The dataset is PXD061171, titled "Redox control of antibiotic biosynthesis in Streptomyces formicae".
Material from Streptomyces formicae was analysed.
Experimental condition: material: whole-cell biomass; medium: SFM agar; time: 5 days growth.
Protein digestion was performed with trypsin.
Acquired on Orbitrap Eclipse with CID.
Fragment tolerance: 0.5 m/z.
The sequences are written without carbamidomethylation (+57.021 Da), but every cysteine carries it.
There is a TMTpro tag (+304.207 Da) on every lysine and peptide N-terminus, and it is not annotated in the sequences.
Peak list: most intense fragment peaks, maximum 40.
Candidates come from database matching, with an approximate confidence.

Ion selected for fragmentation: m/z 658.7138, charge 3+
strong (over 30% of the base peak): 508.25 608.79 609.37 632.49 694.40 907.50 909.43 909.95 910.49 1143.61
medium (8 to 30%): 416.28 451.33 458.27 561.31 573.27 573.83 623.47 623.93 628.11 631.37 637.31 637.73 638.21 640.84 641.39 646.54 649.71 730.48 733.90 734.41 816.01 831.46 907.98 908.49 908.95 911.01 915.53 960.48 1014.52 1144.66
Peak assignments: 451.33 (y1 +K); 508.25 (y2 +G); 637.31 (y3 +E); 694.40 (y4 +G); 831.46 (y5 +H); 416.28 (y5++); 960.48 (y6 +E); 631.37 (b3 +NLV); 730.48 (b4 +V); 915.53 (b6 +NA); 458.27 (b6++); 1014.52 (b7 +V); 1143.61 (b8 +E); 640.84 (b9++ +H); 733.90 (b11++ +GE); 1144.66 (b8 isotope)
Suggested sequence: NLVVNAVEHGEGK
Certainty: 0.99
Share of listed intensity explained: 34%
Cleavages seen: 9 of 12
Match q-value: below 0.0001
Protein: Sensor histidine kinase MtrB (KY5_3176c, A0A291Q9T3)
Residues: 471-483
Order not fixed by the main ion series: N1-V3, N5-A6